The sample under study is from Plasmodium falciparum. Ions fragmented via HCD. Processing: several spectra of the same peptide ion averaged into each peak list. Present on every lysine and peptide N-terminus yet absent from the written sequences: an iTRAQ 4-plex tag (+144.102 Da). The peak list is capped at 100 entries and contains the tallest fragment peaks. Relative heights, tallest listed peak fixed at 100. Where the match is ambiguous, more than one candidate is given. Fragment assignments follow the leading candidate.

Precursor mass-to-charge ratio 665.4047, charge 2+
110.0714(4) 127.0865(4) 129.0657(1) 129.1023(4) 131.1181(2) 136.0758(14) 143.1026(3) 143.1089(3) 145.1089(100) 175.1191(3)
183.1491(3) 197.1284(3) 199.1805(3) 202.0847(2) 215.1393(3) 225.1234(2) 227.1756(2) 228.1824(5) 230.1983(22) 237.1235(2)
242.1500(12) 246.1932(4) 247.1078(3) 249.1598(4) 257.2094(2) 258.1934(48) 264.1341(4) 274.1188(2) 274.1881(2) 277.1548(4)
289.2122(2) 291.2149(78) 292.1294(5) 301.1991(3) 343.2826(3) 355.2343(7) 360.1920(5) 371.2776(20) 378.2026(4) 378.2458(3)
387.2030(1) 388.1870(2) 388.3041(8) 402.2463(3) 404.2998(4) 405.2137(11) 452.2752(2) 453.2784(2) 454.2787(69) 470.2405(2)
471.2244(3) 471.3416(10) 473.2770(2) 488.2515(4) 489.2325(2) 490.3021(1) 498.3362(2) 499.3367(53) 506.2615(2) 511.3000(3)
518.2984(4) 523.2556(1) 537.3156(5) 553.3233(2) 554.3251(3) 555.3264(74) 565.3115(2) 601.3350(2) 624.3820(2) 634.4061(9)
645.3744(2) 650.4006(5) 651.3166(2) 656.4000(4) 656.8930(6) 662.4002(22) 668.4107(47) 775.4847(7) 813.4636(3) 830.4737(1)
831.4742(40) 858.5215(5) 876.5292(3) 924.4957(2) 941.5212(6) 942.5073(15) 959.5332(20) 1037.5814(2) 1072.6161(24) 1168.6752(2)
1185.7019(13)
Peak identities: Imm-Y (136.0758), tag ion (145.1089), int. LT-18 (197.1284), int. LT (215.1393), a1 (230.1983), int. IQ (242.1500), int. YL-28 (249.1598), b1 (258.1934), int. QY-28 (264.1341), y1-17 (274.1881), int. YL (277.1548), y1 (291.2149), int. QY (292.1294), a2 (343.2826), int. YLT-18 (360.1920), b2 (371.2776), int. YLT (378.2026), int. IQY (405.2137), y2 (454.2787), a3 (471.3416), b3 (499.3367), int. QYLT (506.2615), int. IQYL (518.2984), y3-18 (537.3156), y3 (555.3264), a4 (634.4061), b4-17 (645.3744), y4-18 (650.4006), precursor-18(2+) (656.4000), precursor-17(2+) (656.8930), b4 (662.4002), y4 (668.4107), b5 (775.4847), y5-18 (813.4636), y5 (831.4742), b6-18 (858.5215), b6 (876.5292), y6-18 (941.5212), y6-17 (942.5073), y6 (959.5332), y7 (1072.6161)
Best candidate: IIQYLTYK (firm, 99%)
Bonds covered: 7 of 7